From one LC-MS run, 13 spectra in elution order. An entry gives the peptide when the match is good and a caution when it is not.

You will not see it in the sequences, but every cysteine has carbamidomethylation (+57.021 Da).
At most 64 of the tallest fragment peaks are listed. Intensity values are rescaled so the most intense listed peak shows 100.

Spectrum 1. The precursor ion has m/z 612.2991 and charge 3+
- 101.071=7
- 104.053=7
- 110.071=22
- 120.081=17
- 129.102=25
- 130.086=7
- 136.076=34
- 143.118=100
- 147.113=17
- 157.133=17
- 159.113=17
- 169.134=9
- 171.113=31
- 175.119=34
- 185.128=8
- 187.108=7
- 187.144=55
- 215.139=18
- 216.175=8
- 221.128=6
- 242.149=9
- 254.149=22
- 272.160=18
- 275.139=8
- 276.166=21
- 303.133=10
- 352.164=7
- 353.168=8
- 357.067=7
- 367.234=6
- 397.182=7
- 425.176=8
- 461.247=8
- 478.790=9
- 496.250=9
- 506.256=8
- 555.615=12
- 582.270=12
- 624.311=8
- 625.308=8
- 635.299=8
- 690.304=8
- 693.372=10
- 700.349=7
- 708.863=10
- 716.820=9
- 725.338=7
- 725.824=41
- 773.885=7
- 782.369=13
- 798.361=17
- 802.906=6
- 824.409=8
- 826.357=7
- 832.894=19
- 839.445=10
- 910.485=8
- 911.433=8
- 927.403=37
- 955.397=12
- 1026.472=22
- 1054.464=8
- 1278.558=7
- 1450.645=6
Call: GITIATS(+27.99)HVEYETETR
Probability: 80%
Not ruled out: GITIAT(+27.99)SHVEYETETR (prob. 10%)
Too few site-determining ions to place the modification firmly.
Explained peaks, taking the likeliest candidate: a2+ at 143.118 | int IT-CO at 187.144 | y12++ at 725.824 | y7+ at 927.403 | y1+ at 175.119 | Imm-Y at 136.076 | b2+ at 171.113 | Imm-H at 110.071 | y8+ at 1026.472 | b3-H2O+ at 254.149 | y2+ at 276.166 | y14++ at 832.894 | int IT at 215.139 | b3+ at 272.160 | y6+ at 798.361 | int IA-CO at 157.133 | y13++ at 782.369 | y9++ at 582.270 | y12-H2O++ at 716.820 | int IA at 185.128 | y4+ at 506.256 | y11++ at 690.304 | y5+ at 635.299 | int ATS(+27.99)H at 425.176 | y10+ at 1278.558 | int S(+27.99)HV at 352.164 | y12+ at 1450.645 | b4-H2O+ at 367.234

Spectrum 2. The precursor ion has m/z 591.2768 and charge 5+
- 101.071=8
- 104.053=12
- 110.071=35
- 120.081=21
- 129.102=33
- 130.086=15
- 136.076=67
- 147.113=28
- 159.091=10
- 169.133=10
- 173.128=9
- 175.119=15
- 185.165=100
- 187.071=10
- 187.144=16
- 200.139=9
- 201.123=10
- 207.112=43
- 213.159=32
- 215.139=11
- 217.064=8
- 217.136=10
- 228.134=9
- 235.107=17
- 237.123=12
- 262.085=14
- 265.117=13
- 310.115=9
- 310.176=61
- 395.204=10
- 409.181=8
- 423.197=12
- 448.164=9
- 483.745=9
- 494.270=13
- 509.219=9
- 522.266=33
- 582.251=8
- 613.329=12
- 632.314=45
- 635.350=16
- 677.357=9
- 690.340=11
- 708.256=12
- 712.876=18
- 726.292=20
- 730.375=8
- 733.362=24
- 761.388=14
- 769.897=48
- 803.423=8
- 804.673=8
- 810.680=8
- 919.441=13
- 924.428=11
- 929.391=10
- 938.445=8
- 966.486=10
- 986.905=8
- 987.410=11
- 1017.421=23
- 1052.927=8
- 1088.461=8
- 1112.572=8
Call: IVLGDHVLMDGGTGCVHTAPGHGEDDYK picked at isotope +2
Probability: 90%
Not ruled out: none in contention
Explained peaks: a2+ at 185.165 | Imm-Y at 136.076 | y2+ at 310.176 | Imm-H at 110.071 | y1-H2O+ at 129.102 | b2+ at 213.159 | y1+ at 147.113 | y9+ at 1017.421 | y6+ at 726.292 | b6+ at 635.350 | y1-NH3+ at 130.086 | Imm-M at 104.053 | int LGDH at 423.197 | y19++ isotope at 987.410 | y18++ at 929.391 | int GDH at 310.115 | y9++ at 509.219 | int GDHV at 409.181 | y19++ at 986.905 | y10+ at 1088.461

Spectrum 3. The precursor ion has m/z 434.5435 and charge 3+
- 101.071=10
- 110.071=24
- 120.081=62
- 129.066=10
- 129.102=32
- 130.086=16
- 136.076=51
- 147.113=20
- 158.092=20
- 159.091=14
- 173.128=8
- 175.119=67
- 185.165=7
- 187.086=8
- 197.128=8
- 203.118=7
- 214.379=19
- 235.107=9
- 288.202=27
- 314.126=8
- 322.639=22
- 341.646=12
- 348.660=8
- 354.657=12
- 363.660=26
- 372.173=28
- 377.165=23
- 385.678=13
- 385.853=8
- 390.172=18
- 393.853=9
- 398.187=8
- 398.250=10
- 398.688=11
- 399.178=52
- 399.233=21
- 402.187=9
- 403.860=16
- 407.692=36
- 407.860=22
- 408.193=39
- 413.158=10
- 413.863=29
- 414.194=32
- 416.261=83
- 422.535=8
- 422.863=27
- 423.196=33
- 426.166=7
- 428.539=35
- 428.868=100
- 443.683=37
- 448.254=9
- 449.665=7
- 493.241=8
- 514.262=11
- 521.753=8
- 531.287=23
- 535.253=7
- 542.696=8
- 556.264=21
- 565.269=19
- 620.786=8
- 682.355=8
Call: QSTLGFVDQLR and a calcium ion in place of two protons (+37.947 Da), position not fixed by the fragments
Probability: 90%
Not ruled out: none in contention
Explained peaks: parent-NH3+++ at 428.868 | y3+ at 416.261 | y1+ at 175.119 | Imm-F at 120.081 | y6++ at 408.193 | parent-H2O+++ at 428.539 | y2+ at 288.202 | y3-NH3+ at 399.233 | y1-NH3+ at 158.092 | y3-H2O+ at 398.250 | a1+ at 101.071 | y8++ at 493.241 | y9-NH3++ at 535.253

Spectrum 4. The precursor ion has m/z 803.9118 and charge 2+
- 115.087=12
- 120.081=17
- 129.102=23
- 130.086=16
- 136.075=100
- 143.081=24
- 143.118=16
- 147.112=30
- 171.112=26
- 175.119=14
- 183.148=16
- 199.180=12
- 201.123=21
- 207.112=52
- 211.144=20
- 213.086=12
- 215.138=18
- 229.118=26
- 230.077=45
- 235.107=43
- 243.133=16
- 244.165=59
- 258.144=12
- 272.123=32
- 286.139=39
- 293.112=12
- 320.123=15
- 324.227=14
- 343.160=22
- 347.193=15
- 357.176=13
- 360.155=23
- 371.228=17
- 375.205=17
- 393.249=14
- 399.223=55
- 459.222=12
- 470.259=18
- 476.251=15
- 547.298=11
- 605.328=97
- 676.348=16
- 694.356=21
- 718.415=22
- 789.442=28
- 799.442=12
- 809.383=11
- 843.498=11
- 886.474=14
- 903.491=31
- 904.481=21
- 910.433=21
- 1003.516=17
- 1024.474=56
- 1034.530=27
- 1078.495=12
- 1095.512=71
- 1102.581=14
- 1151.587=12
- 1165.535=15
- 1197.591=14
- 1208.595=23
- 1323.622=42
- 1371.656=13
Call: unassigned

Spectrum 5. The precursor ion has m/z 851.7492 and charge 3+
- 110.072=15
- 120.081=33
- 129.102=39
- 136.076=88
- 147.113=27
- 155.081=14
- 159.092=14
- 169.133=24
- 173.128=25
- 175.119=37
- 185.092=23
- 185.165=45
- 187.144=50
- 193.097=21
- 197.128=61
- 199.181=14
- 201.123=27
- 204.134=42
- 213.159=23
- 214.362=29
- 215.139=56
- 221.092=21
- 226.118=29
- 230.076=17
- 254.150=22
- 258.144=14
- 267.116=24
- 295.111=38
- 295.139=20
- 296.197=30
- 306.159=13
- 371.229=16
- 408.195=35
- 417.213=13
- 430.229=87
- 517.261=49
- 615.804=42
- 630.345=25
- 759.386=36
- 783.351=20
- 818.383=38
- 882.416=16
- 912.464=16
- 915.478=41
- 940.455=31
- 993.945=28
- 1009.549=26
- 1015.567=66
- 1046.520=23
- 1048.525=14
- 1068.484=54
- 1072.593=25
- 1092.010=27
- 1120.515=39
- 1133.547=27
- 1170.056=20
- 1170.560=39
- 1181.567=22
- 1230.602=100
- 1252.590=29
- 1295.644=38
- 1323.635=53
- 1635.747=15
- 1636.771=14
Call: no peptide assigned

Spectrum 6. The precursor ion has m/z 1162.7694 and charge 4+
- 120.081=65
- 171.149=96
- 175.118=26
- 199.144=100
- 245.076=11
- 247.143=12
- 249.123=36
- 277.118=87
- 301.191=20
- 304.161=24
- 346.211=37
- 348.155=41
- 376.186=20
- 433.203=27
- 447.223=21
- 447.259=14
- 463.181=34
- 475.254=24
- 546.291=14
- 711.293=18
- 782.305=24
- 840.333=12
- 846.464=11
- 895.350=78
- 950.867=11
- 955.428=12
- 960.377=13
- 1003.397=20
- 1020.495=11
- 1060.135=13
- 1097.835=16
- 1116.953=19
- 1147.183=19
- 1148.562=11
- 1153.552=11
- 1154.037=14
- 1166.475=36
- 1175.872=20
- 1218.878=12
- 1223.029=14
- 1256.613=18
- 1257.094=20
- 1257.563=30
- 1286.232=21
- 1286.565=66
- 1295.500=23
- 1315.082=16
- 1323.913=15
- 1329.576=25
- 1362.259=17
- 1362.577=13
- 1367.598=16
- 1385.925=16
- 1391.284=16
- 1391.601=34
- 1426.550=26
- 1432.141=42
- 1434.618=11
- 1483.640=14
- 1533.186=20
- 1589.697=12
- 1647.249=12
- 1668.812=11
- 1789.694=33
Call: VVFEADESDESFLNSNPHLAIVTNVEPEHMEYYEYDEER picked at isotope +2
Probability: 98%
Not ruled out: none in contention
Explained peaks: b2+ at 199.144 | a2+ at 171.149 | int FE at 277.118 | y13++ at 895.350 | y32+++ isotope at 1286.565 | Imm-F at 120.081 | y23++ at 1432.141 | int FEA at 348.155 | b3+ at 346.211 | int FE-CO at 249.123 | int FEAD at 463.181 | y13+ at 1789.694 | y3+ at 433.203 | y1+ at 175.118 | y10+ at 1426.550 | b4+ at 475.254 | y2+ at 304.161 | y11++ at 782.305 | y9+ at 1295.500 | y32+++ at 1286.232 | int VFEA at 447.223 | int VFE at 376.186 | y7+ at 1003.397 | y29+++ at 1175.872 | y17++ at 1116.953 | y5+ at 711.293 | y27+++ at 1097.835 | y34+++ at 1367.598 | y21++ at 1315.082 | b5+ at 546.291 | y19++ at 1223.029 | a4+ at 447.259 | y26+++ at 1060.135 | y6+ at 840.333 | y26++ at 1589.697 | y30+++ at 1218.878 | int VF at 247.143 | int DE at 245.076 | y14-H2O++ at 950.867

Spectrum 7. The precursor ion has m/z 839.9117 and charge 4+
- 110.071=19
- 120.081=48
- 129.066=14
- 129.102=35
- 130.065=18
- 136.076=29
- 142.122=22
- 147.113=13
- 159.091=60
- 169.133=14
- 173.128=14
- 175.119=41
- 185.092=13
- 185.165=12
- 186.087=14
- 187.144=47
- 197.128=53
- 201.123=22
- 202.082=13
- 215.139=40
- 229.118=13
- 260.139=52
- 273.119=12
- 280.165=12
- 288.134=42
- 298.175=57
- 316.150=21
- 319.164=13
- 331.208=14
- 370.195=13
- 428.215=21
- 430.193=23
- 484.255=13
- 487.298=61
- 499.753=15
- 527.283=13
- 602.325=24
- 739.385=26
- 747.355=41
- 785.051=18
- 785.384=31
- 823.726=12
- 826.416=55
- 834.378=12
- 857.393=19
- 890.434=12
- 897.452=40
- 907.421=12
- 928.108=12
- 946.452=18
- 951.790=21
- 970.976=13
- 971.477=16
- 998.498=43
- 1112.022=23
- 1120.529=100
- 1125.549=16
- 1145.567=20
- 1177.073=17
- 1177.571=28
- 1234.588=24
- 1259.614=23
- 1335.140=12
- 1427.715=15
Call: LTAWAESLELPSDKVCFFNFTASHDGVGVR picked at isotope +3
Probability: 99%
Not ruled out: none in contention
Explained peaks: y20++ at 1120.529 | y5+ at 487.298 | Imm-W at 159.091 | int LPS at 298.175 | y8+ at 826.416 | b2-H2O+ at 197.128 | Imm-F at 120.081 | a2+ at 187.144 | y10+ at 998.498 | y1+ at 175.119 | y20+++ at 747.355 | b2+ at 215.139 | y9+ at 897.452 | y21+++ isotope at 785.384 | y21++ isotope at 1177.571 | y7+ at 739.385 | y6+ at 602.325 | y12+ at 1259.614 | y20-NH3++ at 1112.022 | int SL at 201.123 | int PSDK at 428.215 | y11+ at 1145.567 | y15++ at 857.393 | Imm-H at 110.071 | y21+++ at 785.051 | y21++ at 1177.073 | y17++ isotope at 971.477 | y10++ at 499.753 | y3+ at 331.208 | int SL-CO at 173.128 | int PS at 185.092 | int PSDKV at 527.283 | y17++ at 970.976 | y7++ at 370.195 | int LPS-H2O at 280.165

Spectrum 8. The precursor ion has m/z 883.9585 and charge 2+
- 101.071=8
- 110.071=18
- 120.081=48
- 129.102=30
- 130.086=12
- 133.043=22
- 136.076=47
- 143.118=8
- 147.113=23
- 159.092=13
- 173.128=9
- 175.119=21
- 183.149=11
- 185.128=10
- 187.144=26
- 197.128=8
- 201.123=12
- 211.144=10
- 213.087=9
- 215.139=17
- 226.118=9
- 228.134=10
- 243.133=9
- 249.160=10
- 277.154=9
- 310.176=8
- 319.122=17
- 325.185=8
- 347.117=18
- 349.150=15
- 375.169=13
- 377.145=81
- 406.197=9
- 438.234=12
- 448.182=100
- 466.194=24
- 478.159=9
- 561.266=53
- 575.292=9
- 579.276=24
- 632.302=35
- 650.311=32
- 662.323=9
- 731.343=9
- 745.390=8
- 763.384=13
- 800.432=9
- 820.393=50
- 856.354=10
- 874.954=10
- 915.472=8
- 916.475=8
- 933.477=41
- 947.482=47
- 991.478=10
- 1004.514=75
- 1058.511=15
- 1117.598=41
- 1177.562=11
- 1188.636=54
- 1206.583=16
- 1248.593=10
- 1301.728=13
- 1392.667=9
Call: TGVDALAIAIGTSHGAYK and a sodium ion in place of a proton (+21.982 Da), position not fixed by the fragments
Probability: 90%
Not ruled out: none in contention
Explained peaks: b5-H2O+ at 448.182 | b4-H2O+ at 377.145 | y10+ at 1004.514 | y12+ at 1188.636 | b6-H2O+ at 561.266 | y8+ at 820.393 | Imm-Y at 136.076 | y11+ at 1117.598 | y9+ at 933.477 | b7-H2O+ at 632.302 | b7+ at 650.311 | y1-H2O+ at 129.102 | b6+ at 579.276 | b5+ at 466.194 | y1+ at 147.113 | Imm-H at 110.071 | y13+ at 1301.728 | y4+ at 438.234 | y1-NH3+ at 130.086 | int AL at 185.128 | parent-H2O++ at 874.954 | y6+ at 662.323 | y5+ at 575.292 | y9-H2O+ isotope at 916.475 | y2+ at 310.176 | y9-H2O+ at 915.472 | b8-H2O+ at 745.390

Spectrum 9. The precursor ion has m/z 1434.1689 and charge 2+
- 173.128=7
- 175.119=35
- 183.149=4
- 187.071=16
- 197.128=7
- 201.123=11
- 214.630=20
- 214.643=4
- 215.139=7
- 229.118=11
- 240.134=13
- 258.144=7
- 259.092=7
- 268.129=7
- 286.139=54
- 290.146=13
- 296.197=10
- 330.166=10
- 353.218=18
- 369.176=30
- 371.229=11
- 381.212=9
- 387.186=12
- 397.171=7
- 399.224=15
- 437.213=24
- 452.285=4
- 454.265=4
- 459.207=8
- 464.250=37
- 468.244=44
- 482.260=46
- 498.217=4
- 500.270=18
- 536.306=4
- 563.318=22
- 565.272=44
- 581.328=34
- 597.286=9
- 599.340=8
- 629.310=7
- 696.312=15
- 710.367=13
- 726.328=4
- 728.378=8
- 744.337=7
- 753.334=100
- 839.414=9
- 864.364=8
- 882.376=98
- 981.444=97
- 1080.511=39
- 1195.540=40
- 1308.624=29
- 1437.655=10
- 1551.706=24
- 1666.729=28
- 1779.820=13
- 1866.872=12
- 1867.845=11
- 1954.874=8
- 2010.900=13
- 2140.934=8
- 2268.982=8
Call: EGVITVEEGSGLQN(+0.98)ELDVVEGM(+15.99)QFDR
Probability: 65%
Not ruled out: EGVITVEEGSGLQ(+0.98)NELDVVEGM(+15.99)QFDR (prob. 20%)
Too few site-determining ions to place the modification firmly.
Explained peaks, taking the likeliest candidate: b3+ at 286.139 | b5-H2O+ at 482.260 | y4+ at 565.272 | y1+ at 175.119 | b6-H2O+ at 581.328 | y3+ at 437.213 | b5+ at 500.270 | b2+ at 187.071 | b4+ at 399.224 | b7-H2O+ at 710.367 | y18+ at 2010.900 | y2+ at 290.146 | y16+ at 1866.872 | a4+ at 371.229 | int TVE at 330.166 | b4-H2O+ at 381.212 | b8-H2O+ at 839.414 | b7+ at 728.378 | int TVEE at 459.207 | b6+ at 599.340 | y20+ at 2268.982 | a3+ at 258.144 | b3-H2O+ at 268.129

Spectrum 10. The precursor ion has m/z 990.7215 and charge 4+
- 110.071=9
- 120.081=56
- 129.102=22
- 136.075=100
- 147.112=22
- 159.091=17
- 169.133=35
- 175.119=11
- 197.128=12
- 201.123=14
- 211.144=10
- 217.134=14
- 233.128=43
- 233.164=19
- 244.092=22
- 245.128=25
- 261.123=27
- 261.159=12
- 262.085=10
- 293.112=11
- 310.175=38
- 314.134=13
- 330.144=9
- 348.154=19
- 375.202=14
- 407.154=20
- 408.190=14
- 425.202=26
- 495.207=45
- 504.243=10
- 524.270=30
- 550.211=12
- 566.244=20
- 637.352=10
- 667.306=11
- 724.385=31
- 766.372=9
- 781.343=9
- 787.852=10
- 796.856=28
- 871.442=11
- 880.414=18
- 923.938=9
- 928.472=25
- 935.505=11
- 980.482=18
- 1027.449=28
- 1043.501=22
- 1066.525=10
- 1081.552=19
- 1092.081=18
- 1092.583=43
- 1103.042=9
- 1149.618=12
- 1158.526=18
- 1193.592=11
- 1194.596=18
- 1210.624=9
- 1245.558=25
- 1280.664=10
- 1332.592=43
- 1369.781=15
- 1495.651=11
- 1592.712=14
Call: FLNEYVQN(+0.98)CINTVHILPFYPYSSDDGFSIVDYK picked at isotope +1
Probability: 40%
Not ruled out: FLNEYVQNCIN(+0.98)TVHILPFYPYSSDDGFSIVDYK picked at isotope +1 (prob. 40%); FLNEYVQ(+0.98)NCINTVHILPFYPYSSDDGFSIVDYK picked at isotope +1 (prob. 10%)
Explained peaks, taking the likeliest candidate: Imm-Y at 136.075 | Imm-F at 120.081 | int YP-CO at 233.128 | y12+ at 1332.592 | y2+ at 310.175 | y6+ at 724.385 | y4+ at 524.270 | y14++ at 796.856 | int YP at 261.123 | y3+ at 425.202 | int PF at 245.128 | y8+ at 928.472 | y11+ at 1245.558 | y1+ at 147.112 | int NE at 244.092 | y1-H2O+ at 129.102 | y9+ at 1043.501 | int NEY at 407.154 | int PYS at 348.154 | a2+ at 233.164 | y10+ at 1158.526 | b16++ at 980.482 | y14+ at 1592.712 | int TV at 201.123 | int PF-CO at 217.134 | int PFY at 408.190 | b3+ at 375.202 | int PYSSD at 550.211 | b2+ at 261.159 | int EY at 293.112 | b5+ at 667.306 | y13+ at 1495.651 | b4+ at 504.243 | y5+ at 637.352 | int LP at 211.144 | y14-H2O++ at 787.852 | b6+ at 766.372 | b15++ at 923.938 | Imm-H at 110.071 | int PYS-H2O at 330.144

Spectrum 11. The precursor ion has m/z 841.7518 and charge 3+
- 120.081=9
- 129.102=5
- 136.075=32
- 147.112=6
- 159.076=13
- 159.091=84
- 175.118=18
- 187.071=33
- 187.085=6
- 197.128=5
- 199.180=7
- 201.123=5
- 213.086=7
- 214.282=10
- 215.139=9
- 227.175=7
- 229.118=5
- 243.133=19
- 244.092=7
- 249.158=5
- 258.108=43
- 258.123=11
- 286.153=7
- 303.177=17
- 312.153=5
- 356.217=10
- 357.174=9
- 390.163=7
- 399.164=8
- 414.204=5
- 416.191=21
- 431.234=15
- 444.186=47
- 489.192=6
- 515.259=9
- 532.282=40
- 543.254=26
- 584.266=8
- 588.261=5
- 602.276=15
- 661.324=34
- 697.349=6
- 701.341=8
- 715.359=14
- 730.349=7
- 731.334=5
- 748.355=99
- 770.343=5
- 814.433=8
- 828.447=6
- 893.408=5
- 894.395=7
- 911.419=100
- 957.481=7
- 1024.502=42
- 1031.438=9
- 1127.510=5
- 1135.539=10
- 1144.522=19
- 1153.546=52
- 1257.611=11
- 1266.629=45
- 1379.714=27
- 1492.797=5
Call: EAAWVGSTDQIVIELYSETQQR
Probability: 75%
Not ruled out: EAAWVGSTDQVIIELYSETQQR (prob. 15%)
Two adjacent residues could be the other way round.
Explained peaks, taking the likeliest candidate: y7+ at 911.419 | y6+ at 748.355 | Imm-W at 159.091 | y9+ at 1153.546 | y10+ at 1266.629 | y8+ at 1024.502 | y4+ at 532.282 | y5+ at 661.324 | Imm-Y at 136.075 | int IE at 243.133 | y1+ at 175.118 | y2+ at 303.177 | y3+ at 431.234 | int AW at 258.123 | b12+ at 1257.611 | y9-H2O+ at 1135.539 | int IEL at 356.217 | int DQI at 357.174 | y4-NH3+ at 515.259 | int IE-CO at 215.139 | y6-H2O+ at 730.349 | y7-NH3+ at 894.395 | y2-NH3+ at 286.153 | int DQ at 244.092 | y3-NH3+ at 414.204 | y7-H2O+ at 893.408 | y6-NH3+ at 731.334

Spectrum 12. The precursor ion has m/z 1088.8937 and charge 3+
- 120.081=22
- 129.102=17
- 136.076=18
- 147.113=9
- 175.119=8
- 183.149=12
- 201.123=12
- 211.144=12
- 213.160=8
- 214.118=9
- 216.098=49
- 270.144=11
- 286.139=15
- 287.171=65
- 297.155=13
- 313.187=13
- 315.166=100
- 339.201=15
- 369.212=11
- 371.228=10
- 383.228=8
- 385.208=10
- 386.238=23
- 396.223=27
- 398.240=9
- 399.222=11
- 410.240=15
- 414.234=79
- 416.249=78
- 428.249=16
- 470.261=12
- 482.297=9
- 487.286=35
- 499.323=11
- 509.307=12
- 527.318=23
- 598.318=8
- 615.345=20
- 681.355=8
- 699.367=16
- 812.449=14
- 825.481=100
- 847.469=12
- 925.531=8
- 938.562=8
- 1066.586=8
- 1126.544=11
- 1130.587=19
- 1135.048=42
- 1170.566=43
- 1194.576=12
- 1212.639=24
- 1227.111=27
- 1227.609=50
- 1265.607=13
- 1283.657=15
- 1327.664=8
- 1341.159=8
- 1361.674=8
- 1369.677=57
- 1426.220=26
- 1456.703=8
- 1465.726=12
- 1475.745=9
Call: TGGVVIGDIIAPIFFNTAEDGGCIPIQAPTAK + a sodium ion in place of a proton (+21.982 Da) (site open)
Probability: 90%
Not ruled out: none in contention
Explained peaks: b4+ at 315.166 | y8+ at 825.481 | b5+ at 414.234 | y4+ at 416.249 | a4+ at 287.171 | y26++ at 1369.677 | y23++ isotope at 1227.609 | b3+ at 216.098 | y22++ at 1170.566 | y21++ at 1135.048 | y5+ at 487.286 | b5-H2O+ at 396.223 | y23++ at 1227.111 | y27++ at 1426.220 | y12+ at 1212.639 | b6+ at 527.318 | a5+ at 386.238 | Imm-F at 120.081 | y6+ at 615.345 | y1-H2O+ at 129.102 | b8+ at 699.367 | y24++ at 1283.657 | int PIQ at 339.201 | int IGD at 286.139 | int PIQA at 410.240 | b9+ at 812.449 | b4-H2O+ at 297.155 | int IQA at 313.187 | int PI-CO at 183.149 | int PI at 211.144 | y5-NH3+ at 470.261 | b6-H2O+ at 509.307 | y2-NH3+ at 201.123 | y4-NH3+ at 399.222 | a6+ at 499.323 | y21-NH3++ at 1126.544 | int APT at 270.144 | int VIGD at 385.208 | y4-H2O+ at 398.240 | y1+ at 147.113 | int GGV at 214.118 | y28++ at 1475.745 | y25++ at 1341.159 | y6-NH3+ at 598.318 | b8-H2O+ at 681.355 | y9+ at 938.562 | int VI at 213.160 | y13+ at 1327.664 | b10+ at 925.531

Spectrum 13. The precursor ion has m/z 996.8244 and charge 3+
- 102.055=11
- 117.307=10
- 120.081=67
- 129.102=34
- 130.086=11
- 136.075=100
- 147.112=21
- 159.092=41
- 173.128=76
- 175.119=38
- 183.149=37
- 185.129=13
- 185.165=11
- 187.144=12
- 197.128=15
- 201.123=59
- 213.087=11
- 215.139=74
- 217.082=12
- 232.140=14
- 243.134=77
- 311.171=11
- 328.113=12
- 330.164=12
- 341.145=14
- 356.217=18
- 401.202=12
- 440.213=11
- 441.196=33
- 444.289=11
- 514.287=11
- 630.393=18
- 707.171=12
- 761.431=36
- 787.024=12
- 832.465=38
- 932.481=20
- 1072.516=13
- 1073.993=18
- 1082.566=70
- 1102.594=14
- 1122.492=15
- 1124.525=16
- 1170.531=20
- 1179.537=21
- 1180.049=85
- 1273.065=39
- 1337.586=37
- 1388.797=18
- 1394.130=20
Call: EILPISLEDEM(+15.99)QQ(+0.98)SYLSYAMSVIVGR
Probability: 45%
Not ruled out: EILPISLEDEM(+15.99)Q(+0.98)QSYLSYAMSVIVGR (prob. 45%)
Explained peaks, taking the likeliest candidate: Imm-Y at 136.075 | b2+ at 243.134 | a2+ at 215.139 | y10+ at 1082.566 | y1+ at 175.119 | y8+ at 832.465 | y7+ at 761.431 | y6+ at 630.393 | b3+ at 356.217 | y2+ at 232.140 | int SLE at 330.164 | y4+ at 444.289 | a1+ at 102.055

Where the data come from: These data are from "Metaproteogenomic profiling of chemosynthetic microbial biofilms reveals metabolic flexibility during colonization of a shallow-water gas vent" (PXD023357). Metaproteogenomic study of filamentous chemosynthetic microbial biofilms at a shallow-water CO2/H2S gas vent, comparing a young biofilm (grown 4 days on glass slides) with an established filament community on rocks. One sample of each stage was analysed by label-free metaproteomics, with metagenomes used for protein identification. Sample details: organism: microbial mat metagenome (Epsilon- and Gammaproteobacteria); material: filamentous microbial biofilm; setting: shallow-water marine gas vent, about 3 m depth; extract: total protein, Laemmli buffer and urea, in-gel trypsin digest; method: label-free nanoLC-MS/MS, C18, Q Exactive HF, data-dependent acquisition. The digestion used trypsin.